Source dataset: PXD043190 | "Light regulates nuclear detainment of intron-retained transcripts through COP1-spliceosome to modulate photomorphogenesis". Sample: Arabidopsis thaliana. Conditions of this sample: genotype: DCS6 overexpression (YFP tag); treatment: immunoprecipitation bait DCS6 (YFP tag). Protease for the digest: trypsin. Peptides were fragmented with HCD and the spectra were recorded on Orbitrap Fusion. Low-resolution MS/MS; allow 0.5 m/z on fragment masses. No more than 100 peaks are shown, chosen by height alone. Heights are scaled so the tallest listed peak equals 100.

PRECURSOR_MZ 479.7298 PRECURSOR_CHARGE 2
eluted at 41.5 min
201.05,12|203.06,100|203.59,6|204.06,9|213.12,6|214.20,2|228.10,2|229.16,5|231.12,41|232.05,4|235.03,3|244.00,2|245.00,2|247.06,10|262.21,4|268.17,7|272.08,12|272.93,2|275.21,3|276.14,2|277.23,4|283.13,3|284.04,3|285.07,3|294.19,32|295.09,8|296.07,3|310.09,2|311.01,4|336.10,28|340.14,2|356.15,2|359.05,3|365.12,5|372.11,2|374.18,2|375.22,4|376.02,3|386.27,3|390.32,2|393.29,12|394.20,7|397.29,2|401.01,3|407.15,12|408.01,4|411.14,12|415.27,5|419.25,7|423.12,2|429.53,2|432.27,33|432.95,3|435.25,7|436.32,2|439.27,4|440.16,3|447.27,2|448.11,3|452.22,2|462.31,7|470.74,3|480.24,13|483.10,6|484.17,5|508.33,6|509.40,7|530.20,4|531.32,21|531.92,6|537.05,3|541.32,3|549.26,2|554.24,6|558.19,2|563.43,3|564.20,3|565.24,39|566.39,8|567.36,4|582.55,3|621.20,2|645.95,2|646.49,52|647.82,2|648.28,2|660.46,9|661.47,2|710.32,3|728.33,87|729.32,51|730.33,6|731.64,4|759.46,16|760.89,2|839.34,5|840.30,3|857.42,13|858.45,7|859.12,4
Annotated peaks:
mz,ion
203.06,a2
728.33,y6
729.32,y6 isotope
231.12,b2
565.24,y5
294.19,y2
857.42,y7
393.29,y3
566.39,y5 isotope
858.45,y7 isotope
508.33,y4
213.12,b2-H2O
375.22,y3-H2O
710.32,y6-H2O
Leading candidate: TEYGDVFK
Reliability: 99%
Next best: none close
PTMs: none
Molecular formula: C44H63N9O15
Precursor error: +0.7 ppm
Intensity explained: 45%
Bonds covered: 6 of 7
Measured neutral mass: 957.445 Da